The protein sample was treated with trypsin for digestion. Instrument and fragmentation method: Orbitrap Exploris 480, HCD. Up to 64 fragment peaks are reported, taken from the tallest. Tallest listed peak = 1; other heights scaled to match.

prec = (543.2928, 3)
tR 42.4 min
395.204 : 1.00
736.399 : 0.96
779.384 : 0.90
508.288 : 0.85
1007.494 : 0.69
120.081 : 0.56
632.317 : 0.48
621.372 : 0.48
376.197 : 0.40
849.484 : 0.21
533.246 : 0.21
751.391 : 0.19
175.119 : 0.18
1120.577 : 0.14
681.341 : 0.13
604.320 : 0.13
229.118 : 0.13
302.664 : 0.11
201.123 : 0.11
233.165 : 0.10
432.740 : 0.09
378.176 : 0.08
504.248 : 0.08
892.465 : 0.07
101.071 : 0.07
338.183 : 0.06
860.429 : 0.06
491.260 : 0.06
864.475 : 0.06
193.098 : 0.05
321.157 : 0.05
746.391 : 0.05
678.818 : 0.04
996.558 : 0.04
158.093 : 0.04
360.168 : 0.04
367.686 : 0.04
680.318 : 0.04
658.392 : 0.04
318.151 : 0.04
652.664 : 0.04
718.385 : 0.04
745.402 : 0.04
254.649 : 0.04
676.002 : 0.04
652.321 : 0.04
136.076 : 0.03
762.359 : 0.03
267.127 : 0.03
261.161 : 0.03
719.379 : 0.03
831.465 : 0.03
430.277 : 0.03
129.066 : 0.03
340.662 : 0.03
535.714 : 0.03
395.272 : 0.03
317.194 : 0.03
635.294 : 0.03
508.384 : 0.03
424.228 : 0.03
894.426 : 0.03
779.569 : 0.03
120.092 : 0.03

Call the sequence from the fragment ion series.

A precursor at m/z 543.2928 with charge 3+ means a neutral mass of 1626.857 Da.

Stepping through the y ions from the C-terminus, beginning from water plus a proton (19.018):
y1 175.119: +156.101 = R
y2 338.183: +163.064 = Y
y3 395.204: +57.021 = G
y4 508.288: +113.084 = L/I
y5 621.372: +113.084 = L/I
y6 736.399: +115.027 = D
y7 849.484: +113.085 = L/I
y8 996.558: +147.074 = F
Final y -> MH+: 631.31 = unidentified residues

b series, read from the N-terminus, beginning at a proton (1.007):
b(n) 533.246: +532.239 = unidentified residues
b(n) 632.317: +99.071 = V
b(n) 779.384: +147.067 = F
b(n) 892.465: +113.081 = L/I
b(n) 1007.494: +115.029 = D
b(n) 1120.577: +113.083 = L/I

So far the sequence reads [532.239]VFLDLLGYR, with masses in place of the unread parts. Read L as L or I.

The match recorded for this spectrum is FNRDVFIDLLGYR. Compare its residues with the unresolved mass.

532.239: FNRD, 532.239 by calculation
Whole peptide: calculated 1626.852 Da, measured 1626.857.

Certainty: confident, 99%
Peak identities:
- imm(F), 120.08
- imm(Y), 136.08
- y1-NH3, 158.09
- y1, 175.12
- internal-ID-CO, 201.12
- internal-ID, 229.12
- internal-FI-CO, 233.17
- y4++, 254.65
- internal-FI, 261.16
- b4++, 267.13
- y2-NH3, 321.16
- y2, 338.18
- y3-NH3, 378.18
- y3, 395.20
- y4-NH3, 491.26
- b8++, 504.25
- y4, 508.29
- b4, 533.25
- a5, 604.32
- y5, 621.37
- b5, 632.32
- y6-H2O, 718.39
- y6-NH3, 719.38
- y6, 736.40
- a6, 751.39
- b6-NH3, 762.36
- b6, 779.38
- y7-H2O, 831.47
- y7, 849.48
- a7, 864.48
- b7, 892.47
- y8, 996.56
- b8, 1007.49
- b9, 1120.58